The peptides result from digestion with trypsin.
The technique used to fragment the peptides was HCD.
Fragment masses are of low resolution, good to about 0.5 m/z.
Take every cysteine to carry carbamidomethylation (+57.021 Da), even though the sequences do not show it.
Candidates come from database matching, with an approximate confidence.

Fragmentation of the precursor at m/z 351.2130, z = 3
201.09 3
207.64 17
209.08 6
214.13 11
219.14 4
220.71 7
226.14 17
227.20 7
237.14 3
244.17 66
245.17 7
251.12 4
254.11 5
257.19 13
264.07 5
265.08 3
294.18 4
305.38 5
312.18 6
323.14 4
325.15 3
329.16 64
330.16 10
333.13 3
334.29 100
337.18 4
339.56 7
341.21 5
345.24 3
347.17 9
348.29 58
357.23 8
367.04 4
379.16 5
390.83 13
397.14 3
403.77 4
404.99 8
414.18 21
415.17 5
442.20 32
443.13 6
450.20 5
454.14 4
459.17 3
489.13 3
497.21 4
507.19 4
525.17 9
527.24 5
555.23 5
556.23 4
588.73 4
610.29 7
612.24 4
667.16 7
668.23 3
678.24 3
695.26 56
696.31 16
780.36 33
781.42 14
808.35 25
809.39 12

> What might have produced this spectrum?
GRDLLT[-18.0106]GLPK
Match confidence: good, 90%

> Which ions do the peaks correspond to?
207.64 is y4 2+; 214.13 is b2; 226.14 is y2-H2O; 244.17 is y2; 329.16 is b3; 348.29 is b7 2+; 357.23 is y3; 414.18 is y4 or a4; 442.20 is b4; 443.13 is b4 isotope; 497.21 is y5; 555.23 is b5; 610.29 is y6; 695.26 is b7; 696.31 is b7 isotope; 808.35 is b8; 809.39 is b8 isotope

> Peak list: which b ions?
b2, b3, b4, b5, b7 and b8.

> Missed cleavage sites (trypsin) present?
1 in total, after R2.

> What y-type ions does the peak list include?
y2, y3, y4, y5 and y6.

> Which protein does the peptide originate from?
Cell shape-determining protein MreB (mreB, Q01465), residues 231 to 240.